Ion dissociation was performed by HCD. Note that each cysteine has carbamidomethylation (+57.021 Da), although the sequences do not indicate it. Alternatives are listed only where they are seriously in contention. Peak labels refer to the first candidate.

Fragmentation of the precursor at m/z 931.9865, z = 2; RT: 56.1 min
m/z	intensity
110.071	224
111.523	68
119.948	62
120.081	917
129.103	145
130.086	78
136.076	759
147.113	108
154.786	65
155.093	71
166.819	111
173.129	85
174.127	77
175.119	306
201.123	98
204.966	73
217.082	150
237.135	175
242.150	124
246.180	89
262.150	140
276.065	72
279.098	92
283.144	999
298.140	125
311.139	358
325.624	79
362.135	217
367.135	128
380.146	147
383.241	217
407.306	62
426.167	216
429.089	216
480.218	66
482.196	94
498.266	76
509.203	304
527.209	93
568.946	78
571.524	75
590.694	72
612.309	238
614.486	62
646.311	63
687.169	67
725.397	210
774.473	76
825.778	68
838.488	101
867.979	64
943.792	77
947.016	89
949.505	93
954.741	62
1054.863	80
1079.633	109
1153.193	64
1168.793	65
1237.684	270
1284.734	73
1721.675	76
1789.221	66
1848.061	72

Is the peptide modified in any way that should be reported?
Nope.

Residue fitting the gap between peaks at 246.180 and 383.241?
The gap is 137.061, which matches histidine (H), residue mass 137.059.

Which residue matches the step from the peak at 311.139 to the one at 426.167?
Observed 115.028, residue mass 115.027, matched to aspartate (D).

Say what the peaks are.
* 147.11 = y1
* 246.18 = y2
* 383.24 = y3
* 498.27 = y4
* 612.31 = y5
* 725.40 = y6
* 838.49 = y7
* 1079.63 = y9
* 1237.68 = y11
* 311.14 = b2
* 426.17 = b3
* 527.21 = b4
* 129.10 = y1-18
* 130.09 = y1-17
* 949.51 = y8-17
* 509.20 = b4-18
* 283.14 = a2
* 173.13 = internal TV-28
* 201.12 = internal TV
* 217.08 = internal DT
* 237.14 = internal HV
* 242.15 = internal IQ
* 279.10 = internal YD
* 362.14 = internal YDT-18
* 367.14 = internal NDH
* 380.15 = internal YDT
* 480.22 = internal INDH
* 110.07 = Imm-H
* 120.08 = Imm-F
* 136.08 = Imm-Y

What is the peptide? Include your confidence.
FYDTVGTIQLINDHVK
Chance of being right: 0.99

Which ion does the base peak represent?
The signal at m/z 283.144 is annotated a2: the first 2 residues (FY), charge 1+, minus CO.

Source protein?
Kallistatin (SERPINA4, P29622), residues 172 to 187.